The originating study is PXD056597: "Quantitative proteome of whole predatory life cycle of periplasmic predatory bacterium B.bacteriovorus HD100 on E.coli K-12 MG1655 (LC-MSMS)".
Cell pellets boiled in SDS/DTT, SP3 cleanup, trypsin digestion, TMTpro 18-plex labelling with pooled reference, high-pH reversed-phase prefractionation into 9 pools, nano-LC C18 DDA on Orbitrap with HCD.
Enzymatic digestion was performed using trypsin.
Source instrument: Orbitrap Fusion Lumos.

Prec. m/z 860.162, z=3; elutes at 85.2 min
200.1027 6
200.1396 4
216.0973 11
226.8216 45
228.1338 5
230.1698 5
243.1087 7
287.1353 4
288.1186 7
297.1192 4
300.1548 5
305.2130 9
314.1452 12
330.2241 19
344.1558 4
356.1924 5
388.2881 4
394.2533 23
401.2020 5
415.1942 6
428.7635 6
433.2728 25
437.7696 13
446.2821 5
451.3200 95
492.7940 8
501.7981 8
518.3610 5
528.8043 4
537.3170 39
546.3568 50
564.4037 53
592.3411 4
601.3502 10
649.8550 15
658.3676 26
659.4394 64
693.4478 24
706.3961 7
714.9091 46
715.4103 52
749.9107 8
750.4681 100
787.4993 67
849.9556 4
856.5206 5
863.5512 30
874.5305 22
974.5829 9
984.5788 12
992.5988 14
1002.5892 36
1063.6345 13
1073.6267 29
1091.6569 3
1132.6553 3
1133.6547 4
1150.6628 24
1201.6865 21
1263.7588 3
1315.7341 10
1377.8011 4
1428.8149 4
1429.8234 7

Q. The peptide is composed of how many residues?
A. The peptide has 18 residues.

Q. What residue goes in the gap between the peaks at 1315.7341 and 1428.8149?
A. Gap 113.0808: leucine or isoleucine (L/I), residue mass 113.0841.

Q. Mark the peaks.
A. 200.1027 (int QA), 200.1396 (int NI-CO), 216.0973 (int QS), 228.1338 (int NI), 243.1087 (int QN), 287.1353 (int SQA), 288.1186 (int SAE), 300.1548 (int ELG), 305.2130 (whole tag), 314.1452 (int AQN), 344.1558 (int QSQ), 356.1924 (int QNI), 401.2020 (int ISAE), 415.1942 (int QSQA), 433.2728 (b1), 451.3200 (y1), 518.3610 (a2), 546.3568 (b2), 564.4037 (y2), 659.4394 (b3), 693.4478 (y3), 750.4681 (y4), 787.4993 (b4), 856.5206 (b5-H2O), 863.5512 (y5), 874.5305 (b5), 974.5829 (y6-H2O), 984.5788 (b6-H2O), 992.5988 (y6), 1002.5892 (b6), 1063.6345 (y7), 1073.6267 (b7), 1132.6553 (y8-H2O), 1133.6547 (y8-H2O 13C), 1150.6628 (y8), 1201.6865 (b8), 1263.7588 (y9), 1315.7341 (b9), 1377.8011 (y10), 1428.8149 (b10)

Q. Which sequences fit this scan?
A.
* [+304.2071]-QLLQSQAQNISAELGELK[+304.2071] (confidence 0.99)

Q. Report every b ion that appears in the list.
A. b1, b2, b3, b4, b5, b6, b7, b8, b9 and b10.

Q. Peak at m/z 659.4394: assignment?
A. That peak, m/z 659.4394, is b3: the first 3 residues (QLL), charge 1+.